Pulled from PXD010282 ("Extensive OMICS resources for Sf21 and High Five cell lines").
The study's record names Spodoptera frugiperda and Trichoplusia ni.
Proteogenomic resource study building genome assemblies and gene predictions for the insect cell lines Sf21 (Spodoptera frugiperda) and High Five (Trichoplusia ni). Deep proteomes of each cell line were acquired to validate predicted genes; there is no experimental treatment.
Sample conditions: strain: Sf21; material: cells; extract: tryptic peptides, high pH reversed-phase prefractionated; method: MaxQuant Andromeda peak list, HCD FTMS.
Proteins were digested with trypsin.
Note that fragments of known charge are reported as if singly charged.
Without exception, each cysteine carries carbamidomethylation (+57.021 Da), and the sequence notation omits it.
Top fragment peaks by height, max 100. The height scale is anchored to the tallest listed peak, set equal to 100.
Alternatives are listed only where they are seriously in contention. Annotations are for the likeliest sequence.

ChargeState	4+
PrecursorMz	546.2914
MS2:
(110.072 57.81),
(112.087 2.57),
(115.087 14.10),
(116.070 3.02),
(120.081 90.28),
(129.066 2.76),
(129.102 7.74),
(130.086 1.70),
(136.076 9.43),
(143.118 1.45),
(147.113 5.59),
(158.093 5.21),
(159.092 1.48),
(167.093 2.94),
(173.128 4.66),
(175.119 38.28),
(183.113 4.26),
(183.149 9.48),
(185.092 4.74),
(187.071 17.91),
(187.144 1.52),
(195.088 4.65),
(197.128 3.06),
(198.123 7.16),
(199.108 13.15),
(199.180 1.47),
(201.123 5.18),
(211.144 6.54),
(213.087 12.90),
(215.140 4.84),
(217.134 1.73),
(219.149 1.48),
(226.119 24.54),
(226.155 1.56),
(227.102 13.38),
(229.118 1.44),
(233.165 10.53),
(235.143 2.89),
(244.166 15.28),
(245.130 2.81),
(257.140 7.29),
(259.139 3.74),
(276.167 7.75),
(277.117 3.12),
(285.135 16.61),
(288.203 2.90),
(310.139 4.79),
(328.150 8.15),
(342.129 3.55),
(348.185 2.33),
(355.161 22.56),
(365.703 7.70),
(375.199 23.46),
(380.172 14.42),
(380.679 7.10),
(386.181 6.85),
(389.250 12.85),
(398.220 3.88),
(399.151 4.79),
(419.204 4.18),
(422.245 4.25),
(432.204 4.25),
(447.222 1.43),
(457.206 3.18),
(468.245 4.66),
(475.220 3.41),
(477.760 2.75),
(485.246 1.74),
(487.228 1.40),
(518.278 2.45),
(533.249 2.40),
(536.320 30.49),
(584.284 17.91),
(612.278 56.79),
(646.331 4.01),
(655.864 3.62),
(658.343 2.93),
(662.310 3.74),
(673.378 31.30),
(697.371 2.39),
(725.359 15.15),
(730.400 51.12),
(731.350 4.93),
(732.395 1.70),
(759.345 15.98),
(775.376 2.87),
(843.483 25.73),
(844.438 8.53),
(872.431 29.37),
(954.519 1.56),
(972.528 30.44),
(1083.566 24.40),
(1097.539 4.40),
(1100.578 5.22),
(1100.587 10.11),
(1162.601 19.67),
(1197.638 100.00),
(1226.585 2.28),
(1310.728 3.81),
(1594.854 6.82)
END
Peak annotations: 175.12 = y1 +R | 276.17 = y2 +T | 389.25 = y3 +I | 536.32 = y4 +F | 673.38 = y5 +H | 730.40 = y6 +G | 365.70 = y6++ | 843.48 = y7 +I | 422.25 = y7++ | 972.53 = y8 +E | 1100.59 = y9 +Q | 1197.64 = y10 +P | 1310.73 = y11 +L | 655.86 = y11++ | 1594.85 = y13 +HF | 211.14 = b2 +LP | 725.36 = b6 | 872.43 = b7 +F | 158.09 = y1-NH3 | 259.14 = y2-NH3 | 954.52 = y8-H2O | 477.76 = y8-H2O++ | 1083.57 = y9-NH3 | 183.15 = a2 | 697.37 = a6 | 844.44 = a7 | 167.09 = int GH-CO | 187.14 = int IT-CO | 195.09 = int GH | 197.13 = int IT-H2O | 198.12 = int PQ-CO | 199.11 = int PE-CO | 215.14 = int IT | 226.12 = int PQ | 227.10 = int PE | 257.14 = int FH-CO | 285.14 = int FH | 310.14 = int PET-H2O | 328.15 = int PET | 355.16 = int PQE | 386.18 = int TFH | 398.22 = int HFL | 432.20 = int FHF | 468.25 = int LPQE | 475.22 = int PETF | 533.25 = int TFHF | 612.28 = int PETFH | 759.35 = int PETFHF | 110.07 = Imm-H | 112.09 = Imm-R-NH3 | 120.08 = Imm-F
ID: LPETFHFLPQEIGHFITR
Confidence: 99%
Modified residues: none
Calculated monoisotopic mass: 2181.1371 Da
Precursor error: -0.3 ppm
Share of listed intensity explained: 75%
Bonds covered: 14 of 17
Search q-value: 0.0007
Measured neutral mass: 2181.136 Da
Order not shown by the fragments: L1-P2, E3-F5